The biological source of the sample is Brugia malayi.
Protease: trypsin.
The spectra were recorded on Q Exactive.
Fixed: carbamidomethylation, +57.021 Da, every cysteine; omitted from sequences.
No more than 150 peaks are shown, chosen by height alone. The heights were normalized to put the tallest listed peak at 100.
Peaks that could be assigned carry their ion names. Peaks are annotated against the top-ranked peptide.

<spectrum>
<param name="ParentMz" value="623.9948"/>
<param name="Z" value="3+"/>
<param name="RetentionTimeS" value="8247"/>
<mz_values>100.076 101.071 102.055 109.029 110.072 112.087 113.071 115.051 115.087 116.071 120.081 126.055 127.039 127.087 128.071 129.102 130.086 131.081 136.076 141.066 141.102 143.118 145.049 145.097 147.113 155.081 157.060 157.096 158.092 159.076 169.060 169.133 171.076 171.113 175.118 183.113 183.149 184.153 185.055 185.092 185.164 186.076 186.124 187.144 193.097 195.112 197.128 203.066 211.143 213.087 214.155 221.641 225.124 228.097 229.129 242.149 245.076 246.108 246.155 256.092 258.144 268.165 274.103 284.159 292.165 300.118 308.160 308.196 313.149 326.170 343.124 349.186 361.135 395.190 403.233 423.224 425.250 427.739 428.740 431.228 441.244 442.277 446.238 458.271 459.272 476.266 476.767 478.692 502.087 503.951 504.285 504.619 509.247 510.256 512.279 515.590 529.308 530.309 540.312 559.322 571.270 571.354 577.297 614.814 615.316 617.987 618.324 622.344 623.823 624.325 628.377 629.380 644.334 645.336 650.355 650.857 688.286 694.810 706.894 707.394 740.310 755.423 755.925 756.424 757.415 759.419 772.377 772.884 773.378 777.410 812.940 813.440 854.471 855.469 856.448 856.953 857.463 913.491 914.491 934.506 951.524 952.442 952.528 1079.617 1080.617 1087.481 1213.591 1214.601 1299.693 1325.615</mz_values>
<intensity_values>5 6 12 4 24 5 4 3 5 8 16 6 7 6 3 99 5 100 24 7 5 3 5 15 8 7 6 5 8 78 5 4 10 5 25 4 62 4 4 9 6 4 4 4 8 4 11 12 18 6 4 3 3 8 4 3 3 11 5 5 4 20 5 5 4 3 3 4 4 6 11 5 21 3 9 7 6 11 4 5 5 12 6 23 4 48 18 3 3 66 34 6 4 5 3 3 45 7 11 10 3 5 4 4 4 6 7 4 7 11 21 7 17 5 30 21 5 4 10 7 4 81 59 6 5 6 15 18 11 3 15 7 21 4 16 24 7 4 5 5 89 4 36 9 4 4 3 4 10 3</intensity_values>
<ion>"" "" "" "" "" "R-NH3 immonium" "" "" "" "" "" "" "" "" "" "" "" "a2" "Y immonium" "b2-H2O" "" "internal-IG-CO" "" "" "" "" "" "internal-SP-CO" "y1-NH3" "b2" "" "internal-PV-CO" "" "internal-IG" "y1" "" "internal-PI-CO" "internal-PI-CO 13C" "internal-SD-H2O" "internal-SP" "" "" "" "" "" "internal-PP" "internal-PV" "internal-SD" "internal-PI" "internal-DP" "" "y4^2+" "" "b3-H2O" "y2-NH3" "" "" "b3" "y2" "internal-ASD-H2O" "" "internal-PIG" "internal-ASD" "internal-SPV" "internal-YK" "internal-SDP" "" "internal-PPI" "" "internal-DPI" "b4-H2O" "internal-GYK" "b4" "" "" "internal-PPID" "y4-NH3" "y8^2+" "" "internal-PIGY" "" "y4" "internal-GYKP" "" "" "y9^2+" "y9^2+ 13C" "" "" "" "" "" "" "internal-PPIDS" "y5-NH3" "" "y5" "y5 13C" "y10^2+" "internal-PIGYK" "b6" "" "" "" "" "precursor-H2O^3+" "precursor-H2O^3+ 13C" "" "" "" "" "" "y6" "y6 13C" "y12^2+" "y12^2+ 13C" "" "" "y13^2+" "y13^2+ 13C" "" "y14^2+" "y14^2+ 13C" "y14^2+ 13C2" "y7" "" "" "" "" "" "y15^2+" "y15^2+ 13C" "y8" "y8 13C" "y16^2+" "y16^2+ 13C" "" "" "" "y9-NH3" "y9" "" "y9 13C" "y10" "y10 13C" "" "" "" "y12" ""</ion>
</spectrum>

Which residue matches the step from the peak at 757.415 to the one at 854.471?
The residue matching the gap of 97.056 is proline (P), residue mass 97.053.

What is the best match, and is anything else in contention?
1) SASDPIGYKPPIDSPVAR, confident, 99%

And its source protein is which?
UNC-52/Perlecan, putative (Bm8494, A0A4E9FES7), residues 1389 to 1406 (not unique: other genes encoding it, 1).

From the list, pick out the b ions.
b2, b3, b4 and b6.

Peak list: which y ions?
y1, y2, y4, y5, y6, y7, y8, y9, y10, y12, y13, y14, y15 and y16.